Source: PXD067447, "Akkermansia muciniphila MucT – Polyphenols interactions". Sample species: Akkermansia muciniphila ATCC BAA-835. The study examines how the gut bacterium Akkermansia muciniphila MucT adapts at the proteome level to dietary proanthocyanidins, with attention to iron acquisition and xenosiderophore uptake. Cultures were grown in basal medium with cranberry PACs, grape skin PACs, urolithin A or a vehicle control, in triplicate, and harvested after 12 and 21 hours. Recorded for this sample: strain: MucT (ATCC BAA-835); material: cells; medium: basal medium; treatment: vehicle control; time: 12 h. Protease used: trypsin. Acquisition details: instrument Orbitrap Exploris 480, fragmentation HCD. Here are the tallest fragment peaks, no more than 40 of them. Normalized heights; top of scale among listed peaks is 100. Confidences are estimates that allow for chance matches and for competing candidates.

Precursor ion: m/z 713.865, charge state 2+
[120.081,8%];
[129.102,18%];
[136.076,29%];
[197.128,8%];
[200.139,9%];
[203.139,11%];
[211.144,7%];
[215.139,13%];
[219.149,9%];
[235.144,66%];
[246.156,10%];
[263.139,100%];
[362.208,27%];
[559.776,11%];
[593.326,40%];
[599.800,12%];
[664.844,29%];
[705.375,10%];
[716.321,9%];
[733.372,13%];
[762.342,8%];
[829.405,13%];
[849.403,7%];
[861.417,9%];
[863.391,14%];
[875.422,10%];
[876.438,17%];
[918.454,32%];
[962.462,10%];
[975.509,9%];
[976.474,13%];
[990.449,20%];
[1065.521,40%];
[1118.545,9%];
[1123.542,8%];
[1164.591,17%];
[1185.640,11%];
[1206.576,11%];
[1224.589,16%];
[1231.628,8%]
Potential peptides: {"VYVFGQGDKETLA": "99%"}
Formula: C65H99N15O21; Intensity explained: 55%; Taxon: Akkermansia muciniphila; Peptide ends: one end was not made by the enzyme; Order not fixed by the main ion series: V1-Y2, G5-Q6, G7-E10, L12-A13
Fragment assignments:
263.139: b2
235.144: a2
1065.521: y10
918.454: y9
136.076: imm(Y)
362.208: b3
1164.591: y11
1224.589: b11
215.139: TL internal
733.372: y7
203.139: y2
1206.576: b11-H2O
120.081: imm(F)
1123.542: b10
197.128: TL-H2O internal